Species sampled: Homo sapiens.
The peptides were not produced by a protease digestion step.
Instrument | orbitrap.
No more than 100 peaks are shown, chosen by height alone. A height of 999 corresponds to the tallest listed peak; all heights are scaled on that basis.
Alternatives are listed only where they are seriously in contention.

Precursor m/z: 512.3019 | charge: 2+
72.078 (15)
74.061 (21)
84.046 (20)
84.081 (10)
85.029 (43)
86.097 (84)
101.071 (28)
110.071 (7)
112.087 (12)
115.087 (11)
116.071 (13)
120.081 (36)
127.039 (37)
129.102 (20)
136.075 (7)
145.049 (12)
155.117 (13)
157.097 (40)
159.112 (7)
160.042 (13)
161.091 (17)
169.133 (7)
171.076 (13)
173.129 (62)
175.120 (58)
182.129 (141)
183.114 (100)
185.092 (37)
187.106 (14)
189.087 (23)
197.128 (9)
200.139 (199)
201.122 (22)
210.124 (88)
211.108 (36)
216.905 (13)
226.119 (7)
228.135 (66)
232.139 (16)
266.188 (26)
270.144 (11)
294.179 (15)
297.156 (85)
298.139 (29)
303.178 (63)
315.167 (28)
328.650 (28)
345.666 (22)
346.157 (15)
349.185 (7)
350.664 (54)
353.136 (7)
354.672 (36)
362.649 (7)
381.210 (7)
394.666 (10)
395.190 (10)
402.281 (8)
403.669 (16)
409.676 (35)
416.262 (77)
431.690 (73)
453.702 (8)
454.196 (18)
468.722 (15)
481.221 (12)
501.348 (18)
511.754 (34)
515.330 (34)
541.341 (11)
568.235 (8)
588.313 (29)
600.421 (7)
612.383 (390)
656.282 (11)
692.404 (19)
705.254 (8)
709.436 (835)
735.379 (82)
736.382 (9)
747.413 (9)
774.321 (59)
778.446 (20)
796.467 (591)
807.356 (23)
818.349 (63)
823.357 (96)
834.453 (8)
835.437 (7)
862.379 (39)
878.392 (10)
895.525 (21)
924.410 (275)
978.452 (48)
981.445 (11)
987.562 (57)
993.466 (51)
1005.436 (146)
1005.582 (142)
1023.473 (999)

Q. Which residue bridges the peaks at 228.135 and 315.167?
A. The distance between the peaks is 87.032, which fits the residue mass of serine (S), 87.032.

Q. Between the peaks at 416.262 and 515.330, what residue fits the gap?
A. The gap amounts to 99.068; the matching residue is valine (V) at residue mass 99.068.

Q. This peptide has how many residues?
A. It contains 10 residues.

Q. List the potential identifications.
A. QVSPPVIAGR
Estimated confidence: confident, 99%

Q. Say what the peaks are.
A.
84.05,imm. Q-NH3
86.10,imm. L/I
101.07,a1
112.09,imm. R-NH3
157.10,internal SP-CO
159.11,internal VS-CO
169.13,internal PV-CO
175.12,y1
185.09,internal SP
187.11,internal VS
197.13,internal PV
200.14,a2
210.12,b2-H2O
211.11,b2-NH3
228.14,b2
232.14,y2
294.18,internal PPV
297.16,b3-H2O
298.14,b3-NH3
303.18,y3
315.17,b3
395.19,b4-NH3
416.26,y4
515.33,y5
612.38,y6
692.40,y7-NH3
709.44,y7
796.47,y8

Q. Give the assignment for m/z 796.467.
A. For m/z 796.467, the assignment is y8: the last 8 residues (SPPVIAGR), charge 1+.

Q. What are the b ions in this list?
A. b2 and b3.

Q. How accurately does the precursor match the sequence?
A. A theoretical m/z of 512.3009 puts the error at +1.9 ppm.

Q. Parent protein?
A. Protein lin-54 homolog (LIN54, Q6MZP7), residues 262 to 271.